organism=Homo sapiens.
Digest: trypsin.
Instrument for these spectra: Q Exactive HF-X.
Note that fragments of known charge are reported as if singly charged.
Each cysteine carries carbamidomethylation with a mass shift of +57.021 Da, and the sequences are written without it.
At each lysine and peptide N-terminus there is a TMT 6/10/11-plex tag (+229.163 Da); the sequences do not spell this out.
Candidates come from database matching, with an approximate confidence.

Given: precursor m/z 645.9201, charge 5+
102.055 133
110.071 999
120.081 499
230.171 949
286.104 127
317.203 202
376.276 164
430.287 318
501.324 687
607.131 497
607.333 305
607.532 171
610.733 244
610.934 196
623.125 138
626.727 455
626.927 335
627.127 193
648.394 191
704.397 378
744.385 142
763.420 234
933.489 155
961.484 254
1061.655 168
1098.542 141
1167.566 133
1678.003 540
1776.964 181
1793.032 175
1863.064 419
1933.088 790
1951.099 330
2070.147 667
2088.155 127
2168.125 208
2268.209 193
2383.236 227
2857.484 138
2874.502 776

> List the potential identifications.
SLAFDS(+79.97)EHS(+79.97)ADEKEKPCAK (very strong)

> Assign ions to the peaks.
110.071 imm. H, 230.171 tag ion, 501.324 b3, 120.081 imm. F, 1863.064 y10, 704.397 y4, 430.287 b2, 961.484 b7-H3PO4, 763.420 b5, 317.203 b1, 648.394 b4, 1061.655 y5, 376.276 y1, 1098.542 b8-H3PO4, 102.055 imm. E

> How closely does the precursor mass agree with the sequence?
Calculated m/z: 645.9200; error: +0.1 ppm.

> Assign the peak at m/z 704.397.
The ion observed at m/z 704.397 is y4. It represents the last 4 residues (PCAK), charge 1+.

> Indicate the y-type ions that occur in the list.
y1, y4, y5 and y10.

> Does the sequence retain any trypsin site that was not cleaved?
The sequence shows 1: after K13.